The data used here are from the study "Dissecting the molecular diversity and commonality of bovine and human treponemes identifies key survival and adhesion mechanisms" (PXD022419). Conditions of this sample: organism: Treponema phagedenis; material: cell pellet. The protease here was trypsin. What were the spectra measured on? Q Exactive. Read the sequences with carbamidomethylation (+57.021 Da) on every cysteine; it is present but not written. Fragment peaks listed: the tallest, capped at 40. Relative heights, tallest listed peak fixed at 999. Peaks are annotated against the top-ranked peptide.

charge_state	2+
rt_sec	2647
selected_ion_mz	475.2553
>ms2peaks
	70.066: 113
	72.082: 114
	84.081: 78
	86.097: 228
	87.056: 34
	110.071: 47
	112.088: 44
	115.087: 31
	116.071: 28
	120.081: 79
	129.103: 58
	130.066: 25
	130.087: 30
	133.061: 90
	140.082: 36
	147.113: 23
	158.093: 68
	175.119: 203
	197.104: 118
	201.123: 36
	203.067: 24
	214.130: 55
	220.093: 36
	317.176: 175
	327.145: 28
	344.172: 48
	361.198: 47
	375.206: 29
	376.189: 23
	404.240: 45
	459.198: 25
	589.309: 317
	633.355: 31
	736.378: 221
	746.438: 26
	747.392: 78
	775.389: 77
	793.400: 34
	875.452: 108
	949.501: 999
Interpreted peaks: [(175.119, "y1"), (736.378, "y5"), (214.130, "b2"), (361.198, "b3"), (589.309, "b5"), (775.389, "b6"), (158.093, "y1-NH3"), (875.452, "y6-NH3"), (197.104, "b2-NH3"), (344.172, "b3-NH3"), (459.198, "b4-NH3"), (747.392, "a6"), (949.501, "precursor"), (376.189, "internal FDL"), (86.097, "imm L/I"), (112.088, "imm R-NH3"), (120.081, "imm F")]
Top candidate: GRFDLWR - 99%
Intensity explained: 70%
Residues whose order the peaks leave open: G1-R2, D4-L5